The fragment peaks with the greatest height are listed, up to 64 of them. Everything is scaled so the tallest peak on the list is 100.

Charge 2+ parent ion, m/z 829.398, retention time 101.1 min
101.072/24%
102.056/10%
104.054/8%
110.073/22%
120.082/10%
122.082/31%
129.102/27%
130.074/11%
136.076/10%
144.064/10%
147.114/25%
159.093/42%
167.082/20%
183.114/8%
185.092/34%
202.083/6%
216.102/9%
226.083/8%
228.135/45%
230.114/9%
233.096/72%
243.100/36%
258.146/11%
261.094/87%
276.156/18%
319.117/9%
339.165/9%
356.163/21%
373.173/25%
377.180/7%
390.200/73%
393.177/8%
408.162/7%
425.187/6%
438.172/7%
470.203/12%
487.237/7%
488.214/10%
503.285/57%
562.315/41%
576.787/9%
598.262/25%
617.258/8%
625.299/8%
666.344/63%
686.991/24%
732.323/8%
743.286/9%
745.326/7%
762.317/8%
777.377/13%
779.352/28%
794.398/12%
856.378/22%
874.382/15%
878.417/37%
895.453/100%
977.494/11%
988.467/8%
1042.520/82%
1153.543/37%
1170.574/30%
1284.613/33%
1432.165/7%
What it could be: {"EMLNQFTQYLNEK": "very high, 99%"}
Modifications: none | Formula: C73H112N18O24S | Calculated mass: 1656.7818 Da | Matched intensity: 68% | Bond coverage: 11 of 12 | Protein's organism: Paramecium tetraurelia | Neutral mass: 1656.781 Da
What each peak is:
- y1 +K, 147.114
- y2 +E, 276.156
- y3 +N, 390.200
- y4 +L, 503.285
- y5 +Y, 666.344
- y6 +Q, 794.398
- y7 +T, 895.453
- y8 +F, 1042.520
- y9 +Q, 1170.574
- y10 +N, 1284.613
- b2 +EM, 261.094
- b4 +LN, 488.214
- y1-H2O, 129.102
- y2-H2O, 258.146
- y3-NH3, 373.173
- y6-NH3, 777.377
- y7-NH3, 878.417
- y9-NH3, 1153.543
- y9-H2O++, 576.787
- b3-H2O, 356.163
- b4-H2O, 470.203
- b5-H2O, 598.262
- b6-H2O, 745.326
- a1, 102.056
- a2, 233.096
- internal LN, 228.135
- internal TQ, 230.114
- internal QFT, 377.180
- internal TQY, 393.177
- internal MLNQ, 487.237
- immonium Q, 101.072
- immonium M, 104.054
- immonium F, 120.082
- immonium Y, 136.076

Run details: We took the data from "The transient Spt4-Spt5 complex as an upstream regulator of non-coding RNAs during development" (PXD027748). The material is from Paramecium tetraurelia. Experimental condition: material: whole-cell extract; time: beginning of sexual cycle (meiosis); medium: WGP medium, then starved; extract: anti-FLAG immunoprecipitate. Protease used: trypsin. The mass spectrometer used for acquisition was Q Exactive.